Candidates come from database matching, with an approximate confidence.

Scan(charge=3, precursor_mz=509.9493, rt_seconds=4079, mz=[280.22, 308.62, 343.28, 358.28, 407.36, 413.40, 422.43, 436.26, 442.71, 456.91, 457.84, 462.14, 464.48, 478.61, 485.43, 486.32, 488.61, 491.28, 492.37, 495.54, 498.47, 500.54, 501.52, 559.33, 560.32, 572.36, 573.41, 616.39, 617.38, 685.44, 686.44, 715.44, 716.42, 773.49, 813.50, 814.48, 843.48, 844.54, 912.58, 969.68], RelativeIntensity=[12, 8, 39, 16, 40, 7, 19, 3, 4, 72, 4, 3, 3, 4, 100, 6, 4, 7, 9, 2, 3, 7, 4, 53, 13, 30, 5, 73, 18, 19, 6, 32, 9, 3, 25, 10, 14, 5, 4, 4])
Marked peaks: y5++ (280.22); y6++ (308.62); b4++ (343.28); y7++ (358.28); b5++ (407.36); y8-H2O++ (413.40); y8++ (422.43); b6++ (456.91); y4 (462.14); b7++ (485.43); y5 (559.33); y5 isotope (560.32); b3 (572.36); b3 isotope (573.41); y6 (616.39); y6 isotope (617.38); b4 (685.44); b4 isotope (686.44); y7 (715.44); y7 isotope (716.42); b5 (813.50); b5 isotope (814.48); y8 (843.48); y8 isotope (844.54); b6 (912.58); b7 (969.68)
Suggested sequence: [TMT6plex]-DNLLQVGPESAR
Certainty: almost certain, 99%
Elemental formula: C62[13C]4H111N18[15N]O22 | Theoretical neutral mass: 1526.8256 Da | Precursor error: +0.3 ppm | Matched intensity: 91% | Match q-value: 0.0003 | Measured neutral mass: 1526.826 Da

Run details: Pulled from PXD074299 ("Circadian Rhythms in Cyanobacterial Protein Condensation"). In terms of species, the sample is from Synechococcus elongatus PCC 7942 = FACHB-805. The proteins had been digested by trypsin. Instrument = Orbitrap Fusion Lumos; fragmentation = CID. Fragment masses are of low resolution, good to about 0.5 m/z.